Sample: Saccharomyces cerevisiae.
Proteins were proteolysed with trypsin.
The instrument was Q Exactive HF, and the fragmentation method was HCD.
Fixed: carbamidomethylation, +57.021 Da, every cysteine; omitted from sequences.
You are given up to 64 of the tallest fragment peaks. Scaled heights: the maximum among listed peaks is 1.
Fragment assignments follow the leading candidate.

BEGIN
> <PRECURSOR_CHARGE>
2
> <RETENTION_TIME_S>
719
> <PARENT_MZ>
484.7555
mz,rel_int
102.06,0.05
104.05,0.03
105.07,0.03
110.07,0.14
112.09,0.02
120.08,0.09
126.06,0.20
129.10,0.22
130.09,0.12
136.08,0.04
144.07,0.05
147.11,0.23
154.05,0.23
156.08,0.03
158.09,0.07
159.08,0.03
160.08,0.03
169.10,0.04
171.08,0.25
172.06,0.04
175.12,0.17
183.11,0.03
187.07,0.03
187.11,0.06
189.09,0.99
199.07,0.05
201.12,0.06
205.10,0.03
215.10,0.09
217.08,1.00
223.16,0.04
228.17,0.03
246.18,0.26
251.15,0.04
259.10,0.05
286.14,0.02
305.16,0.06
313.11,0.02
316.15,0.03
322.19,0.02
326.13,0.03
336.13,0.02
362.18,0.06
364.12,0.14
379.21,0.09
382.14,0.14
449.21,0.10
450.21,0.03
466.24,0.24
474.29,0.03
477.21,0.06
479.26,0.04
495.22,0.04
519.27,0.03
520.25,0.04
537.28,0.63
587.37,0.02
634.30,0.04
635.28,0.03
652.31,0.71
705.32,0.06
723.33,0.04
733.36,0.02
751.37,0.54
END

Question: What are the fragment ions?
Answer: 147.11 (y1+ +K), 246.18 (y2+ +V), 474.29 (y4+ +LD), 587.37 (y5+ +I), 382.14 (b3+ +EDH), 495.22 (b4+ +I), 723.33 (b6+ +LD), 129.10 (y1-H2O+), 130.09 (y1-NH3+), 228.17 (y2-H2O+), 364.12 (b3-H2O+), 477.21 (b4-H2O+), 705.32 (b6-H2O+), 102.06 (a1+), 217.08 (a2+), 479.26 (DHIL internal), 110.07 (immonium H)

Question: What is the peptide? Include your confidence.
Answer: EDHILDVK [95%]